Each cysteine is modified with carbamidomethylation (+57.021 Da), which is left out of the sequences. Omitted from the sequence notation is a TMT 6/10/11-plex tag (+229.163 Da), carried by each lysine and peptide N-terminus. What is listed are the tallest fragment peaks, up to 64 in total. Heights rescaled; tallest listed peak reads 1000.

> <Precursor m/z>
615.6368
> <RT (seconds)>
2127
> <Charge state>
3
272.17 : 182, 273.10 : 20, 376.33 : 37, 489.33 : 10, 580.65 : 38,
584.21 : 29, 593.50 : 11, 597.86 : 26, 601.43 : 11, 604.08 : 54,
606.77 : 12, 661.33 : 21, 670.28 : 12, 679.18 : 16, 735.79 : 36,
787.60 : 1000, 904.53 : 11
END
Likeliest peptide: GTQASMVCGVTHDPR, probability 0.60
Precursor neutral mass: 1843.889 Da
Fragment ions: 272.17 = y2; 661.33 = b11^2; 787.60 = b13^2; 904.53 = b7

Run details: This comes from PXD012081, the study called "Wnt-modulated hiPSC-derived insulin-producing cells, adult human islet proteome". Organism: Homo sapiens. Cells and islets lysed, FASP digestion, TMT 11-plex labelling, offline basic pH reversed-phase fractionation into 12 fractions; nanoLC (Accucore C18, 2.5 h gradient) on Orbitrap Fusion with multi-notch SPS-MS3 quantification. Experimental condition: run type: fraction series; material: hiPSC-derived pancreatic endocrine cells and adult pancreatic islets (mixed in TMT pool); extract: basic pH reversed-phase peptide fraction. Digestion of the proteins employed trypsin. Instrument = Orbitrap Fusion; fragmentation = CID. Fragment tolerance: 0.5 m/z.